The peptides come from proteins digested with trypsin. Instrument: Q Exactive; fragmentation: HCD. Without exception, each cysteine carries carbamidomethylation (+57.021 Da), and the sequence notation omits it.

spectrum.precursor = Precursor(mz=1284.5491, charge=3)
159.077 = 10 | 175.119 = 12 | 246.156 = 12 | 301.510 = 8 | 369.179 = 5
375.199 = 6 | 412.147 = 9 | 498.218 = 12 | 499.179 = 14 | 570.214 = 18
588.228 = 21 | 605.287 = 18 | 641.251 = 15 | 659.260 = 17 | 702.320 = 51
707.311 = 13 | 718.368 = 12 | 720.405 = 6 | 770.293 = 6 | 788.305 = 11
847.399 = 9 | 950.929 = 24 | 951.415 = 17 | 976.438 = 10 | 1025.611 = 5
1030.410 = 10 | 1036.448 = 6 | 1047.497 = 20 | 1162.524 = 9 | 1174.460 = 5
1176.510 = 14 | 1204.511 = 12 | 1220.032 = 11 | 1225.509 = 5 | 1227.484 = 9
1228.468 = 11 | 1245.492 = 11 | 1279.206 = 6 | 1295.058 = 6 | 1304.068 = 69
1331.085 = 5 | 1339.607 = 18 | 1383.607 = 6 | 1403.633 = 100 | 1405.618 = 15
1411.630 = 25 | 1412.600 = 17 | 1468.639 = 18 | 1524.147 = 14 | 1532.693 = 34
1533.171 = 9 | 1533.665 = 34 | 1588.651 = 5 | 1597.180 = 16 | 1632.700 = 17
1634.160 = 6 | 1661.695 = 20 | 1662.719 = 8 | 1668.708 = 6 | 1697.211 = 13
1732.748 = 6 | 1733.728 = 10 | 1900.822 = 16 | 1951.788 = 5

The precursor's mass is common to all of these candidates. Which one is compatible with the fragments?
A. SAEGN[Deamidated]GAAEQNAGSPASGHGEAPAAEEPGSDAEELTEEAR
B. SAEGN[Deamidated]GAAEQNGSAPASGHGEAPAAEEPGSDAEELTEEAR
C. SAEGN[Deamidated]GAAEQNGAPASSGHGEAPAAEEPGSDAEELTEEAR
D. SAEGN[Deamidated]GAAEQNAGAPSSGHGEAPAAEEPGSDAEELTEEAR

B (SAEGN[Deamidated]GAAEQNGSAPASGHGEAPAAEEPGSDAEELTEEAR).

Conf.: 0.85
Annotated peaks: b2 at 159.077, y1 at 175.119, y2 at 246.156, int(EAPA) at 369.179, y3 at 375.199, int(PAAEE) at 498.218, b6-H2O at 499.179, b7-H2O at 570.214, b7 at 588.228, y5 at 605.287, b8-H2O at 641.251, b8 at 659.260, y13 2+ at 702.320, y6 at 718.368, b9-H2O at 770.293, b9 at 788.305, y7 at 847.399, y18 2+ at 950.929, b11 at 1030.410, y9 at 1047.497, y10 at 1162.524, b13 at 1174.460, y23 2+ at 1176.510, y24 2+ at 1220.032, b14-H2O at 1227.484, b14-NH3 at 1228.468, b14 at 1245.492, y26-H2O 2+ at 1295.058, y26 2+ at 1304.068, y27-NH3 2+ at 1331.085, y27 2+ at 1339.607, y13 at 1403.633, y29 2+ at 1411.630, y30 2+ at 1468.639, y31-NH3 2+ at 1524.147, y14 at 1532.693, y32-NH3 2+ at 1588.651, y32 2+ at 1597.180, y33 2+ at 1632.700, y15 at 1661.695, y16 at 1732.748, b20-H2O at 1733.728, y18 at 1900.822, b22 at 1951.788